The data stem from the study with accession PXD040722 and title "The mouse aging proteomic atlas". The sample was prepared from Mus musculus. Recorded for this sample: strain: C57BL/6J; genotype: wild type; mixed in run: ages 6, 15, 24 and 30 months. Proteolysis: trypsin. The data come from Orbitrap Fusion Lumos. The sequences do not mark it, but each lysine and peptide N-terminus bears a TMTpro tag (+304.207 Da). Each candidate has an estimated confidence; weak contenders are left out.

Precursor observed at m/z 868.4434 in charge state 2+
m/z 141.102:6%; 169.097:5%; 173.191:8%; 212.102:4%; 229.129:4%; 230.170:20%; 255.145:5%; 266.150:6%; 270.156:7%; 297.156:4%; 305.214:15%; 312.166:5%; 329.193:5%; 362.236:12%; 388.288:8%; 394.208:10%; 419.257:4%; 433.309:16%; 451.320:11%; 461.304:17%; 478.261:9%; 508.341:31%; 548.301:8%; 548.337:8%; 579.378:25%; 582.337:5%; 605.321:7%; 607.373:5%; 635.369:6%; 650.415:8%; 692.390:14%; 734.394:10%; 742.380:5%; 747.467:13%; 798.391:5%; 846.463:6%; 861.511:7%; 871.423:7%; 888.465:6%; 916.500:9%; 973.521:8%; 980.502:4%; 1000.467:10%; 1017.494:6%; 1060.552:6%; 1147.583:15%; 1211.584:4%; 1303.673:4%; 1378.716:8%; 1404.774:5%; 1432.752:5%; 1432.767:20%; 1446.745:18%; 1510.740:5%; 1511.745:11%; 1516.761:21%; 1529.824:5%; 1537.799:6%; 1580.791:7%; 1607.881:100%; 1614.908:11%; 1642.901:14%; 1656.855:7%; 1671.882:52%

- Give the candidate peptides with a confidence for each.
  GVSSGPGPM[Oxidation]GLM[Oxidation]GPR, probability 0.99

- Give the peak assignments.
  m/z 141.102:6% unknown; 169.097:5% unknown; 173.191:8% unknown; 212.102:4% unknown; 229.129:4% unknown; 230.170:20% unknown; 255.145:5% y2-NH3; 266.150:6% unknown; 270.156:7% unknown; 297.156:4% unknown; 305.214:15% tag ion; 312.166:5% y3-NH3; 329.193:5% y3; 362.236:12% b1; 388.288:8% unknown; 394.208:10% unknown; 419.257:4% unknown; 433.309:16% a2; 451.320:11% unknown; 461.304:17% b2; 478.261:9% unknown; 508.341:31% unknown; 548.301:8% unknown; 548.337:8% b3; 579.378:25% unknown; 582.337:5% y6-CH4SO; 605.321:7% unknown; 607.373:5% a4; 635.369:6% b4; 650.415:8% unknown; 692.390:14% b5; 734.394:10% unknown; 742.380:5% unknown; 747.467:13% unknown; 798.391:5% unknown; 846.463:6% b7; 861.511:7% unknown; 871.423:7% unknown; 888.465:6% unknown; 916.500:9% unknown; 973.521:8% unknown; 980.502:4% y10-CH4SO; 1000.467:10% unknown; 1017.494:6% unknown; 1060.552:6% unknown; 1147.583:15% b10; 1211.584:4% y13-CH4SO; 1303.673:4% unknown; 1378.716:8% unknown; 1404.774:5% unknown; 1432.752:5% unknown; 1432.767:20% unknown; 1446.745:18% unknown; 1510.740:5% unknown; 1511.745:11% unknown; 1516.761:21% unknown; 1529.824:5% unknown; 1537.799:6% unknown; 1580.791:7% unknown; 1607.881:100% unknown; 1614.908:11% unknown; 1642.901:14% unknown; 1656.855:7% unknown; 1671.882:52% unknown

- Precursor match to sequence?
  The computed m/z is 868.4432; the error is therefore +0.3 ppm.